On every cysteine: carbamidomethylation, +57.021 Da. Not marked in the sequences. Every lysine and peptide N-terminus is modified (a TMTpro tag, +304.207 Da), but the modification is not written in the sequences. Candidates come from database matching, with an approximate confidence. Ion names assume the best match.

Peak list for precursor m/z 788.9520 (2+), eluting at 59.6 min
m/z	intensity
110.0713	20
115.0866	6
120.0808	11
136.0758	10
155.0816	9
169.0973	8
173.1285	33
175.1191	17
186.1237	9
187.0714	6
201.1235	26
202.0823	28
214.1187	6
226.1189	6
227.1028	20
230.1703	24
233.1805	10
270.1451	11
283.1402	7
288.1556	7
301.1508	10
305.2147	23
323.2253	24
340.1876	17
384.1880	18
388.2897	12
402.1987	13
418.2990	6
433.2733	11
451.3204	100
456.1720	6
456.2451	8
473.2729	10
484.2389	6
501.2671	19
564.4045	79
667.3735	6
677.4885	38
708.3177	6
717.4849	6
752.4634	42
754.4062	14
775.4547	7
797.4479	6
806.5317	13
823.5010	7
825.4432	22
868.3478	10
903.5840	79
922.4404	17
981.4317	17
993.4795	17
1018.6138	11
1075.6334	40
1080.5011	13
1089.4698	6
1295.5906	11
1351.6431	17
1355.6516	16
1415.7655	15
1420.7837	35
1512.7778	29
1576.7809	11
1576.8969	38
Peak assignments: {"y1+": 451.3204, "y4+": 752.4634, "y5+": 823.5010, "b1+": 433.2733, "b3+": 667.3735, "b4+": 754.4062, "b5+": 825.4432, "a5+": 797.4479, "parent+": 1576.8969, "Imm-F": 120.0808, "tag ion": 305.2147}
Peptide: QSFSAPGFK [secure]
PTMs: only the fixed ones | Elemental formula: C61[13C]14H115N13[15N]4O19 | Calculated mass: 1575.8906 Da | Cleavages seen: 5 of 8 | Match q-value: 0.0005 | From protein: Autophagy-related protein 16-1 (Atg16l1, A0A0G2K9U6) | Residues: 540-548 | Organism: Rattus norvegicus | Neutral mass: 1575.889 Da | Residues whose order the peaks leave open: S2-F3, P6-F8

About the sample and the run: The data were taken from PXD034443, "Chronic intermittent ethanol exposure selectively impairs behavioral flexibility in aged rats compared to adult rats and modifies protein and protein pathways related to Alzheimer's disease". The sample derives from Rattus norvegicus. Recorded for this sample: material: hippocampus; time: young adult (8 weeks old at start); tmt mix: ethanol gavage and water gavage rats; fraction: 13. The protease used was trypsin. The measurements were made on Q Exactive HF.